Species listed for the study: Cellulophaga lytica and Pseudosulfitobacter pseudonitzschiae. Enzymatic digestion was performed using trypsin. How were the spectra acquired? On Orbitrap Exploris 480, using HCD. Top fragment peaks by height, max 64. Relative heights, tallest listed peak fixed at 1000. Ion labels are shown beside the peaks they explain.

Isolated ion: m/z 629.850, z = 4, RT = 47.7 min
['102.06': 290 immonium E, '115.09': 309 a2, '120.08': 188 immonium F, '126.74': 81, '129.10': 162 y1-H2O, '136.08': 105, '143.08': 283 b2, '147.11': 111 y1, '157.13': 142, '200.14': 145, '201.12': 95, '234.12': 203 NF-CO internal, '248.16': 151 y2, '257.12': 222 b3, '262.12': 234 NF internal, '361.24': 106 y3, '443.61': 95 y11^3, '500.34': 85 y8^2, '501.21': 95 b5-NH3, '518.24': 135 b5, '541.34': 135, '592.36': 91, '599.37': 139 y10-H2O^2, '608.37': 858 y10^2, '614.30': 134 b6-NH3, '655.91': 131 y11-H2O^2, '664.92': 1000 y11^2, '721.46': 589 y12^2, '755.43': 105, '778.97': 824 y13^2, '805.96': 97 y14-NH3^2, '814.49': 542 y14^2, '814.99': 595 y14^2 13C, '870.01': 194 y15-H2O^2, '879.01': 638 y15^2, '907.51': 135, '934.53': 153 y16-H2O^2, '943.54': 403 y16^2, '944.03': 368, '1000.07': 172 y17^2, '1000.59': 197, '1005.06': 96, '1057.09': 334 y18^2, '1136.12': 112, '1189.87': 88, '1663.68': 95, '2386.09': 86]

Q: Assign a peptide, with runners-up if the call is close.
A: AANFNLEEADIITDRIIQKITK
Posterior probability: 99%
Alternatives: none in contention

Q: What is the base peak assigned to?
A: m/z: 664.92 | Ion: y11^2 | Description: the last 11 residues (ITDRIIQKITK), charge 2+

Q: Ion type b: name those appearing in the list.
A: b2, b3 and b5.

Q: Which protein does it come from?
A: Glutamyl-tRNA reductase (hemA, F0R9N9, Cellulophaga lytica), residues 366 to 387.